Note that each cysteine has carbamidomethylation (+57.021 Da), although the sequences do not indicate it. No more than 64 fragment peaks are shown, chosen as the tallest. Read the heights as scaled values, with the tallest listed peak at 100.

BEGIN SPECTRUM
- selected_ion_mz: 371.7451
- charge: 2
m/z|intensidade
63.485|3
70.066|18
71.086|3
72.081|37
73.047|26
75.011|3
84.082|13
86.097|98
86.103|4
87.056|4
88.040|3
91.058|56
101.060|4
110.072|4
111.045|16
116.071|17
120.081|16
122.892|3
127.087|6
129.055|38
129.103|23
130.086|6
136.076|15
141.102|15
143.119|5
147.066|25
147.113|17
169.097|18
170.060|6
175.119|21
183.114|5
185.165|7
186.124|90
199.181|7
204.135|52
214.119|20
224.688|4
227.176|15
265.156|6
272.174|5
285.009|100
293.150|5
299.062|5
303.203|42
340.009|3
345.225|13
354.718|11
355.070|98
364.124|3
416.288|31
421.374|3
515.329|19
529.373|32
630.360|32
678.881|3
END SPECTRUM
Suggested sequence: NVILVGK
Probability correct: 98%
Close rivals: n/a
Calculated monoisotopic mass: 741.4749 Da
Mass error: +1.0 ppm
Backbone bonds with an ion: 5 of 6
Protein: Replication factor A protein 3 (BJF96_g6173, A0A2J8EVL9)
Position in protein: 22-28
Order taken from the database: N1-V2
What each peak is:
- y1, 147.113
- y2, 204.135
- y3, 303.203
- y4, 416.288
- y5, 529.373
- b2, 214.119
- y1-H2O, 129.103
- y1-NH3, 130.086
- a1, 87.056
- a2, 186.124
- immonium V, 72.081
- immonium K-NH3, 84.082
- immonium L/I, 86.097

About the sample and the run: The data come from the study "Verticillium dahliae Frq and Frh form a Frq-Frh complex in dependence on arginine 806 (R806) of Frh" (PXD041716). Sample: Verticillium dahliae JR2. The protein sample was treated with trypsin for digestion. Instrument = Q Exactive HF. These are deconvoluted peaks, so an ion of higher charge, the precursor included, can appear at its 1+ m/z.